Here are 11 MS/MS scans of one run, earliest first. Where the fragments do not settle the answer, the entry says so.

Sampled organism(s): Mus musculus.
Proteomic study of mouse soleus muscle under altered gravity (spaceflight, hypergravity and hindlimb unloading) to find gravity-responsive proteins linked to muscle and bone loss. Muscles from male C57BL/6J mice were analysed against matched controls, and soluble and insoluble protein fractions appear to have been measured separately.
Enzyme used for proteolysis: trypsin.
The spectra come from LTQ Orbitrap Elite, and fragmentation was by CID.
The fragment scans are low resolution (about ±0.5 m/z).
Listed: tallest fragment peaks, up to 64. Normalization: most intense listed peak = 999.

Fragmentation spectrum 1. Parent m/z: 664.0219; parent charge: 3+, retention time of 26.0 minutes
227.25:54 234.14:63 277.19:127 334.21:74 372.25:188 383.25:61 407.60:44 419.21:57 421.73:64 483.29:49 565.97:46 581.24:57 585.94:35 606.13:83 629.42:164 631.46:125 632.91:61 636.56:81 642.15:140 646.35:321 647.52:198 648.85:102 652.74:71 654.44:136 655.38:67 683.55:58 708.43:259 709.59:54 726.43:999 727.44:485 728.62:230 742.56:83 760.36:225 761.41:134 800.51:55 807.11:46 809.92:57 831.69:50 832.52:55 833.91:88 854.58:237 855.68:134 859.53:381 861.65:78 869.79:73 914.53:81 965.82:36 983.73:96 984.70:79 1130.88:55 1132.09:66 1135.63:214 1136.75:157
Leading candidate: NRTGTETVFEKPKEGPAK as its M+1 isotope
P(correct): 90%
Molecular formula: C86H141N25O29
Calculated monoisotopic mass: 1988.0327 Da
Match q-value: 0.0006
Peak identities:
y6+ 629.42
y7+ 726.43
y8+ 854.58
y9+ 983.73
y10++ 565.97
b7+ 760.36
b8+ 859.53
b10+ 1135.63
y7-H2O+ 708.43
a6+ 631.46
y4+ or b3+ 372.25
y7-H2O+ isotope 709.59
y7+ isotope 727.44
b7+ isotope 761.41
y8+ isotope 855.68
b10+ isotope 1136.75

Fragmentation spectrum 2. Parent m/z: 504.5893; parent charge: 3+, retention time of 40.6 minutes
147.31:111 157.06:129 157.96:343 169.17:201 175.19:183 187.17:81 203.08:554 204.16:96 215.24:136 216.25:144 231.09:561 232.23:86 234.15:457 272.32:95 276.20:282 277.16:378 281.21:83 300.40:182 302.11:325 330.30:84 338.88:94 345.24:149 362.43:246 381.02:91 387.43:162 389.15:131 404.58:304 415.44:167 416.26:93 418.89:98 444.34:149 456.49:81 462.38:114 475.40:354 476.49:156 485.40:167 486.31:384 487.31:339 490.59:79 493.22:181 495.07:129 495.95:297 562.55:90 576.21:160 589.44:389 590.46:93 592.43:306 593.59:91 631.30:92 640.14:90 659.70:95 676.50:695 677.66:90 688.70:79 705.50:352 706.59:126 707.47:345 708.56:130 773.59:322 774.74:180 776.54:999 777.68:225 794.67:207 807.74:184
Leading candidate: K[Carbamyl]KEFEMSNLQSK
P(correct): 55%
Competing matches: KK[Carbamyl]EFEMSNLQSK (25%); [Carbamyl]-KKEFEMSNLQSK (5%)
Positional isomers that this scan does not fully resolve.
Peak identities (first sequence):
y1+ 147.31
y2+ 234.15
y3+ 362.43
y4+ 475.40
y5+ 589.44
y6+ 676.50
y6++ 338.88
y7++ 404.58
b2+ 300.40
b3++ 215.24
b5+ 705.50
b6++ 418.89
b7++ 462.38
b10++ 640.14
y2-H2O+ 216.25
a2+ 272.32
y5+ isotope 590.46
y6+ isotope 677.66
b5+ isotope 706.59

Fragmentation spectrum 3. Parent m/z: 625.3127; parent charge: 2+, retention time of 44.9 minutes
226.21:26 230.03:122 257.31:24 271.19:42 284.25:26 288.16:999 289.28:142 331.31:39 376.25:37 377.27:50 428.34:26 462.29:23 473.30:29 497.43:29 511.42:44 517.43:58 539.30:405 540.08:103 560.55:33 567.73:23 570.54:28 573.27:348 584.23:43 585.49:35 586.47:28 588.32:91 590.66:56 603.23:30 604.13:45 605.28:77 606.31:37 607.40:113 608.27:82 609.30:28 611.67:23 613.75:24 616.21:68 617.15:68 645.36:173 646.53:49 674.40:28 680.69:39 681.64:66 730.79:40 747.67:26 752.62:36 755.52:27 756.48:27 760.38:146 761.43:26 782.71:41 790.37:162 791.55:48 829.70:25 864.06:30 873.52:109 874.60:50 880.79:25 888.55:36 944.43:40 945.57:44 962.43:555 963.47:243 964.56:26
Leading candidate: [Carbamidomethyl]-DGFIDKNDLR
P(correct): 60%
Competing matches: D[Carbamidomethyl]GFIDKNDLR (10%)
Positional isomers that this scan does not fully resolve.
Peak identities (first sequence):
y2+ 288.16
y5+ 645.36
y6+ 760.38
y7+ 873.52
y9++ 539.30
b2+ 230.03
b3+ 377.27
b5+ 605.28
b8+ 962.43
y2-NH3+ 271.19
b8-H2O+ 944.43
a4+ 462.29
b5+ isotope 606.31
y5+ isotope 646.53
y6+ isotope 761.43
y7+ isotope 874.60
b8+ isotope 963.47

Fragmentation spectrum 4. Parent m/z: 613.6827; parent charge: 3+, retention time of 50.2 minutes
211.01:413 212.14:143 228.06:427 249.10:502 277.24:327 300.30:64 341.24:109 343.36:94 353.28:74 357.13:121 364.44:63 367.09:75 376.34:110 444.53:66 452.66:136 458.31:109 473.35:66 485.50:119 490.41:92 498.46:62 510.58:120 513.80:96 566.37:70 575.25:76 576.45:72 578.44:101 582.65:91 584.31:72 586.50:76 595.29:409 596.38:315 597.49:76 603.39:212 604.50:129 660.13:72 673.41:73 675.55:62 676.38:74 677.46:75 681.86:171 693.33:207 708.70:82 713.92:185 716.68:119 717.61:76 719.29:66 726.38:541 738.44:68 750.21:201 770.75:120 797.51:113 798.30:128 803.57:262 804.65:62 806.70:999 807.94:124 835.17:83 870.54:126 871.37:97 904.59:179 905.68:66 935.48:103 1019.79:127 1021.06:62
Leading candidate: VQLLHTQN[Deamidated]TSLINTKK
P(correct): 95%
Molecular formula: C80H139N23O26
Calculated monoisotopic mass: 1838.0262 Da
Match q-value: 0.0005
Peak identities:
y3+ 376.34
y4+ 490.41
y5+ 603.39
y7+ 803.57
y8+ 904.59
y9++ 510.58
y12++ 693.33
y13++ 750.21
y14++ 806.70
y15++ 870.54
b2+ 228.06
b3+ 341.24
b8+ 935.48
y4-NH3+ 473.35
y14-H2O++ 797.51
y7+ isotope 804.65
y8+ isotope 905.68

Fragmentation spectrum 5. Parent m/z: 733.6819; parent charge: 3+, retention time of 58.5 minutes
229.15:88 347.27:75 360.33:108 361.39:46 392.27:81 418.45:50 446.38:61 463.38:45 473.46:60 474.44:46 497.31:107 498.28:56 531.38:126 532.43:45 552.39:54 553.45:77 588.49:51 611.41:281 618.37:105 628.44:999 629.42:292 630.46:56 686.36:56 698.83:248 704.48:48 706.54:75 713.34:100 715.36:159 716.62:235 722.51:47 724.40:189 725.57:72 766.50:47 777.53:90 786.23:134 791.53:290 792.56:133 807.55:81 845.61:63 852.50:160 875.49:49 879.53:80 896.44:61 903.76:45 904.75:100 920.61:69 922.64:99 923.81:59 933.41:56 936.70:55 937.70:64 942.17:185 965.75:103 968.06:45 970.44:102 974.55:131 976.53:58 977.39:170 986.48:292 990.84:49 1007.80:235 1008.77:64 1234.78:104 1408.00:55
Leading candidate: K[Carbamidomethyl]MEGDLNEMEIQLNHANR
P(correct): 45%
Competing matches: [Carbamidomethyl]-KMEGDLNEMEIQLNHANR (30%); KME[Carbamidomethyl]GDLNEMEIQLNHANR (5%)
Positional isomers that this scan does not fully resolve.
Peak identities (first sequence):
y3+ 360.33
y4+ 497.31
y5+ 611.41
y6+ 724.40
y7+ 852.50
y8+ 965.75
y13++ 791.53
y16++ 942.17
y16+++ 628.44
y17++ 1007.80
b3+ 446.38
b5+ 618.37
b7+ 845.61
b8+ 974.55
b9++ 553.45
b15++ 920.61
y6-H2O+ 706.54
b6-H2O+ 713.34
b13-H2O++ 786.23
y6+ isotope 725.57

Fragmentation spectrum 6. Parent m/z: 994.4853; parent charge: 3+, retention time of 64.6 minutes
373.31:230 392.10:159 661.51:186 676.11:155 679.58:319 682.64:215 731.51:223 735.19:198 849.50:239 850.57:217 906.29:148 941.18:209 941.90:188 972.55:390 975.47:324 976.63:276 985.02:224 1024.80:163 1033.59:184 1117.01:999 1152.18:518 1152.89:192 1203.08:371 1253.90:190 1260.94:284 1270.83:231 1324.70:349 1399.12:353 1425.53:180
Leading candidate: ANFEDTATYSAVATN[Deamidated]SHGQVSTNAAVVVR
P(correct): 50%
Competing matches: ANFEDTATYSAVATNSHGQ[Deamidated]VSTNAAVVVR (20%); ANFEDTATYSAVATNSHGQVSTN[Deamidated]AAVVVR (10%)
Positional isomers that this scan does not fully resolve.
Peak identities (first sequence):
y3+ 373.31
y18++ 906.29
y19++ 941.90
y20++ 985.02
y22++ 1117.01
y23++ 1152.89
y24++ 1203.08
y25++ 1260.94
y27++ 1399.12
b12+ 1270.83
b20++ 1033.59
b6-NH3+ 661.51
b7-H2O+ 731.51
b20-H2O++ 1024.80
b13-NH3+ or y26++ 1324.70

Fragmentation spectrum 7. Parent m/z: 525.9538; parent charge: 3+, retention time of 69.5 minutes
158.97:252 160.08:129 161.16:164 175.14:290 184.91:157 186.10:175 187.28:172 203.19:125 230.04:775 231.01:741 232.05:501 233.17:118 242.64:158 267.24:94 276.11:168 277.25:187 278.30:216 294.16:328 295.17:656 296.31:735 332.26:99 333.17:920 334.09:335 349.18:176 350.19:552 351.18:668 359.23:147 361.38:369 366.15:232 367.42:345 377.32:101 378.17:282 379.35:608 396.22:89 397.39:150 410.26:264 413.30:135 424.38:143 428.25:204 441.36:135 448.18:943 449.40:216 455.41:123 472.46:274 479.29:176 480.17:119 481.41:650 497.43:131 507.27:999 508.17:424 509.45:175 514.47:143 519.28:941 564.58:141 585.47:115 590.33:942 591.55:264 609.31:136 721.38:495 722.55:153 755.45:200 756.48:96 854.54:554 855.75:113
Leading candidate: LKTIEGIVMAADSAR as its M+1 isotope
P(correct): 75%
Peak identities:
y1+ 175.14
y3+ 333.17
y4+ 448.18
y5+ 519.28
y6+ 590.33
y7+ 721.38
y7++ 361.38
b5+ 585.47
b7+ 755.45
b7++ 378.17
b8+ 854.54
b11++ 564.58
b8++ or a4+ 428.25
y7+ isotope 722.55
b7+ isotope 756.48

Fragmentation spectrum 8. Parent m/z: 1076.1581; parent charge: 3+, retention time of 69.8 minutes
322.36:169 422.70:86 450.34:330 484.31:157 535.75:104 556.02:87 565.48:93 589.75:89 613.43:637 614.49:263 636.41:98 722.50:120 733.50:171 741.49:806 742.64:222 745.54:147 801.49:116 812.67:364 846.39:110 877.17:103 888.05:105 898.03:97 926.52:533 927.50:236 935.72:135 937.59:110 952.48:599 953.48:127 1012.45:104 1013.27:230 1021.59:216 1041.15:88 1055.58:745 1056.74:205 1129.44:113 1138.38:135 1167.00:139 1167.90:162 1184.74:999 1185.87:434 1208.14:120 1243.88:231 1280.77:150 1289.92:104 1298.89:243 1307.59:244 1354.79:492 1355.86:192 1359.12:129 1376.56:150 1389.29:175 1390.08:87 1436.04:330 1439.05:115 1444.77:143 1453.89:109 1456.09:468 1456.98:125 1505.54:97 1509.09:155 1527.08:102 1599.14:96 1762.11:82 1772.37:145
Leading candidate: C[Carbamidomethyl]NTTPHQIPQ[Deamidated]EEYTATGLEENAQYQFR
P(correct): 25%
Competing matches: C[Carbamidomethyl]NTTPHQIPQEEYTATGLEEN[Deamidated]AQYQFR (20%); C[Carbamidomethyl]NTTPHQIPQEEYTATGLEENAQYQFR as its M+1 isotope (15%); C[Carbamidomethyl]N[Deamidated]TTPHQIPQEEYTATGLEENAQYQFR (15%)
Peak identities (first sequence):
y2+ 322.36
y3+ 450.34
y4+ 613.43
y5+ 741.49
y6+ 812.67
y7+ 926.52
y8+ 1055.58
y9+ 1184.74
y11+ 1354.79
y12+ 1456.09
y19++ 1138.38
b8+ 952.48
b10++ 589.75
b21++ 1208.14
b22++ 1243.88
b24++ 1389.29
b26++ 1527.08
y10-NH3+ 1280.77
b18-H2O++ 1013.27
b23-H2O++ 1298.89
b11+ or b23++ 1307.59
y4+ isotope 614.49
y5+ isotope 742.64
y7+ isotope 927.50
b8+ isotope 953.48
y8+ isotope 1056.74
y9+ isotope 1185.87
y11+ isotope 1355.86
y12+ isotope 1456.98

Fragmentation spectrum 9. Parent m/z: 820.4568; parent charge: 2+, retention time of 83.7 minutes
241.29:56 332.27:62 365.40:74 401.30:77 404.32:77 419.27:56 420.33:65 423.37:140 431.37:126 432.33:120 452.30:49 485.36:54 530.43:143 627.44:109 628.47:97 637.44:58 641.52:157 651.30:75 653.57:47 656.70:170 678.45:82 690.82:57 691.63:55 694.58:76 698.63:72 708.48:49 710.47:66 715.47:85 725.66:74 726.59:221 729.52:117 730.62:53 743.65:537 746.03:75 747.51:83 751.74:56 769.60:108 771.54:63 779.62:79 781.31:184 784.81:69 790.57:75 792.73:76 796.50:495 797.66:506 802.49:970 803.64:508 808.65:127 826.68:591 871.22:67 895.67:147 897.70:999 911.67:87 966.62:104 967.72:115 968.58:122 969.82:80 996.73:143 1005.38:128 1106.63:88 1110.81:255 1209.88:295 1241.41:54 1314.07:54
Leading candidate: SPFVVNVAPPLD[Carbamidomethyl]LSK
P(correct): 40%
Competing matches: SPFVVNVAPPLDLSK[Carbamidomethyl] (25%)
Positional isomers that this scan does not fully resolve.
Peak identities (first sequence):
y6+ 729.52
y7+ 826.68
y8+ 897.70
y9+ 996.73
y10+ 1110.81
y11+ 1209.88
b3+ 332.27
b4+ 431.37
b5+ 530.43
b7+ 743.65
b9+ 911.67
y7-H2O+ 808.65
b6-NH3+ 627.44
b7-H2O+ 725.66
b7-NH3+ 726.59
b8-NH3+ 797.66
y6+ isotope 730.62

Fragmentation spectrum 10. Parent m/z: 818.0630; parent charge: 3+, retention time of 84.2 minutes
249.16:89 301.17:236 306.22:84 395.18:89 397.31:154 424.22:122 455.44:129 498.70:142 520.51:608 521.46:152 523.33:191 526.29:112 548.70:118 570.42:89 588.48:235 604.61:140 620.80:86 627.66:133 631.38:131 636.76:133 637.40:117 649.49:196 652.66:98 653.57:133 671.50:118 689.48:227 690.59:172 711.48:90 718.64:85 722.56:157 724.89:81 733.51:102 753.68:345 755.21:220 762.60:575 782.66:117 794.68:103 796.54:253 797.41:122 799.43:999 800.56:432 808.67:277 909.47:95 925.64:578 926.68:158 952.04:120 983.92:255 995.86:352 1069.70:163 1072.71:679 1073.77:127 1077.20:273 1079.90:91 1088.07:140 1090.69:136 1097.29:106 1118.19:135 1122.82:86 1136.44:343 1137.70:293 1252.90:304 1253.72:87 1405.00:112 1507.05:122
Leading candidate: [Carbamidomethyl]-DQWTKYEEDKFYLEPYLK
P(correct): 60%
Competing matches: D[Carbamidomethyl]QWTKYEEDKFYLEPYLK (10%)
Positional isomers that this scan does not fully resolve.
Peak identities (first sequence):
y4+ 520.51
y5+ 649.49
y6+ 762.60
y7+ 925.64
y8+ 1072.71
y15++ 983.92
b2+ 301.17
b4+ 588.48
b8+ 1137.70
b9+ 1252.90
b16++ 1097.29
b4-H2O+ 570.42
y4+ isotope 521.46
y7+ isotope 926.68
y8+ isotope 1073.77
b9+ isotope 1253.72

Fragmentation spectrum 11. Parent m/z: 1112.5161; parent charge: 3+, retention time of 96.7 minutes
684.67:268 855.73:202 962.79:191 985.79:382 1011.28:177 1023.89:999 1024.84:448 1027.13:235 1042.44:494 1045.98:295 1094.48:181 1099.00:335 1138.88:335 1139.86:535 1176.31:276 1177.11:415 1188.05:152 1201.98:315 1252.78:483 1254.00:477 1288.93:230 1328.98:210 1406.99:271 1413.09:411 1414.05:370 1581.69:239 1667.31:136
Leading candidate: ALGALVDNC[Carbamidomethyl]APGLC[Carbamidomethyl]PDWEAWDPN[Deamidated]QPVQNAR
P(correct): 40%
Competing matches: ALGALVDNC[Carbamidomethyl]APGLC[Carbamidomethyl]PDWEAWDPNQ[Deamidated]PVQNAR (10%)
Positional isomers that this scan does not fully resolve.
Peak identities (first sequence):
y6+ 684.67
y9+ 1024.84
y16++ 962.79
y17++ 1042.44
y20++ 1176.31
b10+ 985.79
b13+ 1252.78
b29++ 1581.69
y18++ or b20++ 1099.00
y10+ or b12+ 1139.86